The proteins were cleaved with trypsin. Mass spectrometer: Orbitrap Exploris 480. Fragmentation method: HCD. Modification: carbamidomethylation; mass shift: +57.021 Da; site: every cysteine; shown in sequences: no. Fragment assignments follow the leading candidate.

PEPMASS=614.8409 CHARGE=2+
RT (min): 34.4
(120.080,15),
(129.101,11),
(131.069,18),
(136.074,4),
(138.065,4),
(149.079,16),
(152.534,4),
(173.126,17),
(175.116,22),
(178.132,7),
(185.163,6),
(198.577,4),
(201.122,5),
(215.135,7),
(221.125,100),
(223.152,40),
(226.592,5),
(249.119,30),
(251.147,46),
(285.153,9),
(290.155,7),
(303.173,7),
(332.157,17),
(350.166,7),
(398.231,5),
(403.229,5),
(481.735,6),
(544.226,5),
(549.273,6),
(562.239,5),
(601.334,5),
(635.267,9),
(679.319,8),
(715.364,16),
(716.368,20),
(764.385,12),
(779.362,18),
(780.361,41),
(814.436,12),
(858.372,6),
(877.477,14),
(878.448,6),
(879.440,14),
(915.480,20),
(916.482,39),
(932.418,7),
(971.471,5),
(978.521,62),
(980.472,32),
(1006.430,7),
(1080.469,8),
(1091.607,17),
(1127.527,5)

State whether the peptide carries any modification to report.
None to report.

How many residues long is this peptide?
A total of 10 residues.

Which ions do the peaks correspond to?
- y8, 978.521
- b2, 251.147
- a2, 223.152
- y1, 175.116
- y9, 1091.607
- y7, 877.477
- y2, 303.173
- y5, 601.334
- imm(Y), 136.074

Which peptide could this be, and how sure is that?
{"HLTIYQAVQR": "99%"}

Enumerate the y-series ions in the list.
y1, y2, y5, y7, y8 and y9.

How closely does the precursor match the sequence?
The theoretical m/z is 614.8435, which gives an error of -4.2 ppm.

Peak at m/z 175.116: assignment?
m/z 175.116 is due to y1, that is, the last residue (R), charge 1+.